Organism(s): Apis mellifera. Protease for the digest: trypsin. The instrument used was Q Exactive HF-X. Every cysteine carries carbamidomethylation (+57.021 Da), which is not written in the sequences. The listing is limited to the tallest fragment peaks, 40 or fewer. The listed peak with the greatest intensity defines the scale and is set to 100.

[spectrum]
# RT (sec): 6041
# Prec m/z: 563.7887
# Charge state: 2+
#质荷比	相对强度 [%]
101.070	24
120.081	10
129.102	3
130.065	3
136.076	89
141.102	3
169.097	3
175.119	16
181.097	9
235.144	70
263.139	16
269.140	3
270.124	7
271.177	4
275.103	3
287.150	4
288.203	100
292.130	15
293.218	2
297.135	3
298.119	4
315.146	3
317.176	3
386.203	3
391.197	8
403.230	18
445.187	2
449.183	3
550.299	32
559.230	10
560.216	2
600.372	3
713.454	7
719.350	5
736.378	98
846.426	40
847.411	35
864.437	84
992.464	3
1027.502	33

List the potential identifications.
{"VYQWFDLR": "near certain"}

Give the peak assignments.
immonium Q = 101.07; immonium F = 120.08; immonium Y = 136.08; y1 = 175.12; a2 = 235.14; b2 = 263.14; y2-NH3 = 271.18; internal-QW-CO = 287.15; y2 = 288.20; internal-YQ = 292.13; internal-QW = 315.15; y3-NH3 = 386.20; b3 = 391.20; y3 = 403.23; internal-WFD = 449.18; y4 = 550.30; y5-NH3 = 719.35; y5 = 736.38; y6-H2O = 846.43; y6-NH3 = 847.41; y6 = 864.44; y7 = 1027.50

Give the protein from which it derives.
Phospholipase A2 (P00630), residues 158 to 165; it is shared, with other genes numbering 1.

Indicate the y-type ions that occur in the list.
y1, y2, y3, y4, y5, y6 and y7.

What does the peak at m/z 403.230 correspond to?
The ion y3 gives the peak at m/z 403.230; it corresponds to the last 3 residues (DLR), charge 1+.